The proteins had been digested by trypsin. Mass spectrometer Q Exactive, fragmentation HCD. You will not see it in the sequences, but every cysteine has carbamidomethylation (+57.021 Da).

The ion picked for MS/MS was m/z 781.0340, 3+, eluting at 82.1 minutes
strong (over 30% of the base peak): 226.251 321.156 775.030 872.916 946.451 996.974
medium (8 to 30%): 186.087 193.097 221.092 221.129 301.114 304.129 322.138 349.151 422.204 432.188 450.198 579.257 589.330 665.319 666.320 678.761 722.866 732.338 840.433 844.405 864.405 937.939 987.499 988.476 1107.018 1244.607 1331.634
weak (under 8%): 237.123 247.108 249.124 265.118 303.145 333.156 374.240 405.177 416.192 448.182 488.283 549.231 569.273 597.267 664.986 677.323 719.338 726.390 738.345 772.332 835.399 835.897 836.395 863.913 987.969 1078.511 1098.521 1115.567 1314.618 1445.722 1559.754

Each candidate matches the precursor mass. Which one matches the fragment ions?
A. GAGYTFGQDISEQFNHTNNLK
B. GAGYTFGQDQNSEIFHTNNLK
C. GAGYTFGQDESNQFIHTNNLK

A: GAGYTFGQDISEQFNHTNNLK.

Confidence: very high
Annotated peaks: b3 (186.087) | int GY-CO (193.097) | int GY (221.092) | int TF-CO (221.129) | int YT-CO (237.123) | int YT-H2O (247.108) | int TF (249.124) | int YT (265.118) | int GQD (301.114) | int GYT-H2O (304.129) | a4 (321.156) | int GYT (322.138) | int FGQ (333.156) | b4 (349.151) | y3 (374.240) | int EQF (405.177) | a5 (422.204) | b5-H2O (432.188) | int FGQD (448.182) | b5 (450.198) | y4 (488.283) | a6 (569.273) | b6-H2O (579.257) | y5 (589.330) | b6 (597.267) | y11++ (666.320) | y18+++ (719.338) | y12++ (722.866) | y6 (726.390) | y19+++ (738.345) | precursor-H2O+++ (775.030) | y14-H2O++ (835.399) | y14-NH3++ (835.897) | y14-NH3++ iso1 (836.395) | y7 (840.433) | y14++ (844.405) | y15-H2O++ (863.913) | y15-NH3++ (864.405) | y15++ (872.916) | y16-NH3++ (937.939) | y16++ (946.451) | y8 (987.499) | y17-H2O++ (987.969) | y17++ (996.974) | y18++ (1078.511) | y19++ (1107.018) | y9 (1115.567) | y10 (1244.607) | y11-NH3 (1314.618) | y11 (1331.634) | y13 (1559.754)